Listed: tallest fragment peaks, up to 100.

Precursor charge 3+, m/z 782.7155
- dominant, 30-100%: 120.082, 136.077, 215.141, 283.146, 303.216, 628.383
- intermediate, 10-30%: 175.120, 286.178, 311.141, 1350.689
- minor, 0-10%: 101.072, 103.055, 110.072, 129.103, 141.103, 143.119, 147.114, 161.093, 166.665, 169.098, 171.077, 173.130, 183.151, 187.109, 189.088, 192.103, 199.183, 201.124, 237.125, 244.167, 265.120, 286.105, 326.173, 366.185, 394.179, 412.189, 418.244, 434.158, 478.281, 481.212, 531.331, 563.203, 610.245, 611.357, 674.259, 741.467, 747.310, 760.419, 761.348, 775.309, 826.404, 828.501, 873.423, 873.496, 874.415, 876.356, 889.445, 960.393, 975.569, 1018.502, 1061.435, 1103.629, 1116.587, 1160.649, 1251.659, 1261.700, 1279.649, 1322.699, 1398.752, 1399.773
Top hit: FYTSDNGYHTGQFSLPIDKR, 0.99
Molecular formula: C106H152N28O33 | Theoretical neutral mass: 2345.1077 Da | Precursor mass error: +7.2 ppm | Matched intensity: 70% | Source protein: N-acetylglucosamine-6-sulfatase (GNS, P15586) | Stretches of unproven order: F1-Y2, S4-Y8
Peak assignments:
- 101.07: immonium Q
- 110.07: immonium H
- 120.08: immonium F
- 136.08: immonium Y
- 161.09: int. TS-CO
- 171.08: int. TS-H2O
- 173.13: int. SL-CO
- 175.12: y1
- 189.09: int. TS
- 201.12: int. SL
- 237.13: int. YT-CO
- 265.12: int. YT
- 283.15: a2
- 303.22: y2
- 311.14: b2
- 326.17: int. PID
- 394.18: b3-H2O
- 412.19: b3
- 418.24: y3
- 481.21: b4-H2O
- 531.33: y4
- 611.36: y5-NH3
- 628.38: y5
- 741.47: y6
- 828.50: y7
- 975.57: y8
- 1018.50: y18^2+
- 1103.63: y9
- 1160.65: y10
- 1261.70: y11
- 1398.75: y12

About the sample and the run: The sample was sourced from Homo sapiens. Recorded for this sample: clinical group: histologically normal; time: adult; material: B cells; extract: basic reversed-phase peptide fractionation; method: basic reversed-phase fractionation, LTQ Orbitrap Velos; fraction: 11. The fragmentation method was HCD.